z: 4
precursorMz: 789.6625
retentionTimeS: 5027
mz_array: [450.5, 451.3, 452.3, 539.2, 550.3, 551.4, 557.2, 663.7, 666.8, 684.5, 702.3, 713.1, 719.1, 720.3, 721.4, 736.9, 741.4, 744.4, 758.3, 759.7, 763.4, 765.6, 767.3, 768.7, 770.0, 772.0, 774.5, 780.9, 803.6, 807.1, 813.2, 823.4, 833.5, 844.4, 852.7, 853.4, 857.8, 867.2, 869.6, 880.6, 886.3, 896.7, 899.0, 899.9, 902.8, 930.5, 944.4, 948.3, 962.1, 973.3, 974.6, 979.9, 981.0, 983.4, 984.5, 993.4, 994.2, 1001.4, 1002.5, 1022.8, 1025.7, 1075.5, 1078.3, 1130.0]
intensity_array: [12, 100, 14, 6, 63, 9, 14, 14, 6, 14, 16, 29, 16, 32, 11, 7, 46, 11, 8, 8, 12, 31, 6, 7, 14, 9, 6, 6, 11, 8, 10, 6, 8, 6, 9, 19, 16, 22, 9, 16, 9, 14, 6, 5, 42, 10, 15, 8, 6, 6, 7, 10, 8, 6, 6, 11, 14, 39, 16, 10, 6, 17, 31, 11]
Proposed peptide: TTAPSVYPLAPVC(+57.02)GDTTGSSVTLGC(+57.02)LVK(+304.21)
Assignment confidence: 0.99
Calculated mass: 3154.6215 Da
Mass error: -0.2 ppm
Precursor neutral mass: 3154.621 Da
Ions assigned:
y1 451.3
y1 13C 452.3
b6-H2O 539.2
y2 550.3
y2 13C 551.4
b6 557.2
y10²⁺ 684.5
b7-H2O 702.3
b7 720.3
b7 13C 721.4
y12²⁺ 763.4
b15²⁺ 765.6
y4 823.4
b9 930.5
y16²⁺ 979.9
b10 1001.4
b10 13C 1002.5
y18²⁺ 1078.3

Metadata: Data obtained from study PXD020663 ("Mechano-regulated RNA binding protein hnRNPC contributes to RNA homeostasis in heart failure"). The sample under study is from Homo sapiens. The protease here was trypsin. Instrument: Orbitrap Fusion Lumos (fragmentation by CID). The fragment scans are low resolution (about ±0.5 m/z).